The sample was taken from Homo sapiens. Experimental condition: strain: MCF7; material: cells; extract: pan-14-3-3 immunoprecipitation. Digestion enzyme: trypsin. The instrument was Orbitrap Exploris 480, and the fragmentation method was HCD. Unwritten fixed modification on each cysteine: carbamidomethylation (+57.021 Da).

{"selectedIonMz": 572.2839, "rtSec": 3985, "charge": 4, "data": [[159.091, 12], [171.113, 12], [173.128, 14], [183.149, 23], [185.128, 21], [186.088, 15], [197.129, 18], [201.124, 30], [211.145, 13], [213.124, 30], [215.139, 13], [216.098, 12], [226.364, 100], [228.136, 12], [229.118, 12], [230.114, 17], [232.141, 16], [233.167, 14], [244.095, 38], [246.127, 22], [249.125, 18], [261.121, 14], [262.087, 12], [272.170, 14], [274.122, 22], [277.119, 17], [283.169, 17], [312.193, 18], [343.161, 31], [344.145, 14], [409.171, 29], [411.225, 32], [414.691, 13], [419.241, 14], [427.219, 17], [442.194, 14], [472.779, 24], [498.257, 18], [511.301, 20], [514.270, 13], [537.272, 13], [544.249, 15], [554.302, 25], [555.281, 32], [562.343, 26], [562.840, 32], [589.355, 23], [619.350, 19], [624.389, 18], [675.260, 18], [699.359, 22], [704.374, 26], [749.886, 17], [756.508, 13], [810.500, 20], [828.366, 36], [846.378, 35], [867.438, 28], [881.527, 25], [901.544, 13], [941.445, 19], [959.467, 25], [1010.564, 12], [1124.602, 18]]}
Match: VEDMAELTCLNEASVLHNLK [confident, 99%]
Modified residues: only the fixed ones
Formula: C96H160N26O34S2
Calculated monoisotopic mass: 2285.1032 Da
Share of listed intensity explained: 19%
Bonds covered: 11 of 19
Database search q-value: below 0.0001
Precursor neutral mass: 2285.106 Da
Residues the ladder does not order: V1-E2, M4-E6, A13-V15, H17-K20
Ion assignments: a2 at 201.12 | b2 at 229.12 | b3 at 344.15 | y4 at 511.30 | y10-NH3 2+ at 554.30 | y11 2+ at 619.35 | y5 at 624.39 | b6 at 675.26 | y12 2+ at 699.36 | y13 2+ at 749.89 | y8 at 881.53 | y9 at 1010.56 | y10 at 1124.60